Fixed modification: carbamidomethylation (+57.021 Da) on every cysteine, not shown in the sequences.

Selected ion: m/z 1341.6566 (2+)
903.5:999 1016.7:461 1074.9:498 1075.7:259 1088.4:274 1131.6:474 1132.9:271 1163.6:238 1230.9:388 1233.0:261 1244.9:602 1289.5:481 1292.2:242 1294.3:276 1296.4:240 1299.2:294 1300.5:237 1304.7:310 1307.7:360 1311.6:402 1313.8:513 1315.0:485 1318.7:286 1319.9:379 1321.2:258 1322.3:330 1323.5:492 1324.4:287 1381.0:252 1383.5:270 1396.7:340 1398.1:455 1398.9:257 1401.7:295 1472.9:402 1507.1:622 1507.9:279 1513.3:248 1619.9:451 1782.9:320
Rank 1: GSGGQLADTLYFEVLDLPLEEMER - 0.90
Chemical formula: C118H184N28O41S
Monoisotopic mass: 2681.2894 Da
Precursor error: +3.4 ppm
Share of listed intensity explained: 25%
Bonds covered: 7 of 23
From protein: ubiquitinyl hydrolase 1 (CHLRE_07g336200v5, A0A2K3DKA3)
Neutral mass: 2681.299 Da
Peak assignments: 903.5: y7+ | 1016.7: y8+ | 1131.6: y9+ | 1244.9: y10+ | 1472.9: y12+ | 1619.9: y13+ | 1782.9: y14+

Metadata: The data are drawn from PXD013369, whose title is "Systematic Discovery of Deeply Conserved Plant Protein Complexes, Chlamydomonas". The sample is from Chlamydomonas reinhardtii. Recorded for this sample: run type: fraction series; strain: UTEX 2337 (cell wall-less); material: whole cells; extract: nuclear extract (CelLytic PN kit); method: size exclusion fractionation (BioSep-SEC-s4000), Orbitrap Fusion; fraction: 27. Proteins were digested with trypsin. Fragment tolerance: 0.5 m/z.